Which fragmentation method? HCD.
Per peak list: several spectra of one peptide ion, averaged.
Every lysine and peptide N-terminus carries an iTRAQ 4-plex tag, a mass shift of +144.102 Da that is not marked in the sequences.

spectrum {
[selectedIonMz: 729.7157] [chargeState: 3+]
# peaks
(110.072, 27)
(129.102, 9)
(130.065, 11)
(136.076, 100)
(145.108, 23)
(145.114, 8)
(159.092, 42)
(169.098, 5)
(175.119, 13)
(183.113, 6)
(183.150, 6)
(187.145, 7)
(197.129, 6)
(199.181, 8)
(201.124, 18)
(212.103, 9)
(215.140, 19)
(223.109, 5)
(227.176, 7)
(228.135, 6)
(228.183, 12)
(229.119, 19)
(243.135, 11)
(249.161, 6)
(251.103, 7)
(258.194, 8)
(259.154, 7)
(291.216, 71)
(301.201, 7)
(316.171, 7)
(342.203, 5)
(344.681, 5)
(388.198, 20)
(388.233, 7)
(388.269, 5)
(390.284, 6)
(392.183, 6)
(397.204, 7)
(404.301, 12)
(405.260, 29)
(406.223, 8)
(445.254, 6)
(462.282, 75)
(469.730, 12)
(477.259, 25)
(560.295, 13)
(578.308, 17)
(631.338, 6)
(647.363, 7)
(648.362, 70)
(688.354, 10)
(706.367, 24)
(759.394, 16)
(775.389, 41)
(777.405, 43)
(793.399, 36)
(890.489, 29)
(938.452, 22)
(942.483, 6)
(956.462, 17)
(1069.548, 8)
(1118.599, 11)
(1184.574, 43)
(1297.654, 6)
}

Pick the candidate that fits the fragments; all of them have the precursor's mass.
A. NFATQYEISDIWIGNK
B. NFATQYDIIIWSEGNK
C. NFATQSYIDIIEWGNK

The answer is NFATQSYIDIIEWGNK, option C.

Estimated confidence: 99%
Peak identities: 291.22: y1 +K; 405.26: y2 +N; 462.28: y3 +G; 648.36: y4 +W; 777.41: y5 +E; 890.49: y6 +I; 1118.60: y8 +DI; 259.15: b1 +N; 406.22: b2 +F; 477.26: b3 +A; 578.31: b4 +T; 706.37: b5 +Q; 793.40: b6 +S; 956.46: b7 +Y; 1069.55: b8 +I; 1184.57: b9 +D; 1297.65: b10 +I; 388.23: y2-NH3; 445.25: y3-NH3; 631.34: y4-NH3; 316.17: y4-NH3++; 759.39: y5-H2O; 560.30: b4-H2O; 688.35: b5-H2O; 775.39: b6-H2O; 938.45: b7-H2O; 199.18: int. II-CO; 201.12: int. ID-CO; 215.14: int. IE-CO; 223.11: int. SY-CO; 227.18: int. II; 229.12: int. ID; 243.14: int. IE; 251.10: int. SY; 342.20: int. IDI; 392.18: int. YID; 136.08: Imm-Y; 159.09: Imm-W; 145.11: intact tag